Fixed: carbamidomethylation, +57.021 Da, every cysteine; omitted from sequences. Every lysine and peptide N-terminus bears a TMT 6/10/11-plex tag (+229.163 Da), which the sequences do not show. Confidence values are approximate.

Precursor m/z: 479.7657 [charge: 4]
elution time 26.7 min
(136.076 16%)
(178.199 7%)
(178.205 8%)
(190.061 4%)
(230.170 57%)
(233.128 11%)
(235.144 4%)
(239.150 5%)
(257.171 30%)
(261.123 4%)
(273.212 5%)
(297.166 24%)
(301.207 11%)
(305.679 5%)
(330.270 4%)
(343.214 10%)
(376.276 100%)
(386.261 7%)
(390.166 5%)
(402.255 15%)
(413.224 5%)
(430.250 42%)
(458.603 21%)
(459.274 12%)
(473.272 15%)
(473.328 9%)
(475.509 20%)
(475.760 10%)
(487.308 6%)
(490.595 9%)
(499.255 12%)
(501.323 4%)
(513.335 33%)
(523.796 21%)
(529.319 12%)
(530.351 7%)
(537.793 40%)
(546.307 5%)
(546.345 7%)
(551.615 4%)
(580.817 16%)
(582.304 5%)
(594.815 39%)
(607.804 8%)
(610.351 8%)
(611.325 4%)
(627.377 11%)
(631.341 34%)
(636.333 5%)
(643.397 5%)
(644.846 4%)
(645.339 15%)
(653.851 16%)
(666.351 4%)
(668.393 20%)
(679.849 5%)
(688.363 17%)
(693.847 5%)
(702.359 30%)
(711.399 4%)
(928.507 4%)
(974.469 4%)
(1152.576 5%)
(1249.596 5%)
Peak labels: 136.076 imm. Y, 230.170 whole tag, 233.128 internal PY-CO, 257.171 y(2) 2+, 261.123 internal PY, 273.212 a(1), 301.207 b(1), 305.679 y(3)-NH3 2+, 343.214 b(4) 2+, 376.276 y(1), 390.166 internal PYE, 402.255 a(2), 413.224 y(5)-NH3 2+, 430.250 b(2), 473.272 b(6) 2+, 475.509 precursor-NH3 4+, 475.760 precursor-NH3 4+ iso1, 501.323 a(3), 513.335 y(2), 529.319 b(3), 537.793 b(7) 2+, 594.815 b(8) 2+, 607.804 y(8)-NH3 2+, 610.351 y(3)-NH3, 627.377 y(3), 636.333 b(9)-H2O 2+, 645.339 b(9) 2+, 668.393 b(4)-NH3, 693.847 b(10)-NH3 2+, 702.359 b(10) 2+, 711.399 y(4)-NH3, 928.507 b(6)-NH3
Hits:
  AEVRPYENTNHK (0.99)
Modifications: only the fixed ones; Error: +1.0 ppm; Explained intensity: 67%; Bonds covered: 10 of 11; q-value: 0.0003; Protein: Palmdelphin (Palmd, Q9JHU2)

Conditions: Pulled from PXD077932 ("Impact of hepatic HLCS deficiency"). Sample from Mus musculus. Digestion was done with trypsin. Acquisition: HCD on Orbitrap Fusion Lumos.